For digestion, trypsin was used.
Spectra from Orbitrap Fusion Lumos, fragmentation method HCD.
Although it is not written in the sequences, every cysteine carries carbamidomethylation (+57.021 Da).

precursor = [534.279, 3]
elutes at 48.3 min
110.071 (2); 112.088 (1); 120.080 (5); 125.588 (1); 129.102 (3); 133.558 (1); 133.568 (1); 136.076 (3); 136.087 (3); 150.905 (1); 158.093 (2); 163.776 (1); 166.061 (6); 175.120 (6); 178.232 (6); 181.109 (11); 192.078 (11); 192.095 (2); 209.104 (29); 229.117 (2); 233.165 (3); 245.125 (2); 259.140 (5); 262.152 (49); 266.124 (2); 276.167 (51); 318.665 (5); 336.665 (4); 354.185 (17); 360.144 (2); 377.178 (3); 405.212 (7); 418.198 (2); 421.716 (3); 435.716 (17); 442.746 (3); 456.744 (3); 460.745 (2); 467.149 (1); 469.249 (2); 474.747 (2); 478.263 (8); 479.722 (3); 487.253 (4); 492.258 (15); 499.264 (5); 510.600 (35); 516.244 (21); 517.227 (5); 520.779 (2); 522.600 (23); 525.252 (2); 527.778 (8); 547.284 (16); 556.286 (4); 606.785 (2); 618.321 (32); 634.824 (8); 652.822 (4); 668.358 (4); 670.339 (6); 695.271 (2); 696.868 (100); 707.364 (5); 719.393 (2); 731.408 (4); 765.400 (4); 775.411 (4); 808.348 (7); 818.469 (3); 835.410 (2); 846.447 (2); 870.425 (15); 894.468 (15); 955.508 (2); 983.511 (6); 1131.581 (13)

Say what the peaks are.
110.071 → H immonium
112.088 → R-NH3 immonium
133.568 → b3²⁺
136.076 → Y immonium
158.093 → y1-NH3
175.120 → y1
181.109 → a2
209.104 → b2
229.117 → internal ID
245.125 → y2-NH3
262.152 → y2
266.124 → b3
354.185 → b7²⁺
377.178 → y3
405.212 → internal YIAG
435.716 → b8²⁺
492.258 → b9²⁺
510.600 → y14³⁺
527.778 → b10²⁺
547.284 → y5
556.286 → b11²⁺
618.321 → y6
668.358 → y12²⁺
670.339 → b13²⁺
696.868 → y13²⁺
707.364 → b7
731.408 → y7
765.400 → y14²⁺
870.425 → b8
894.468 → y8
983.511 → b9

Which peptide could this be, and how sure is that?
1. AHGGRIDYIAGLDSR (prob. 0.99)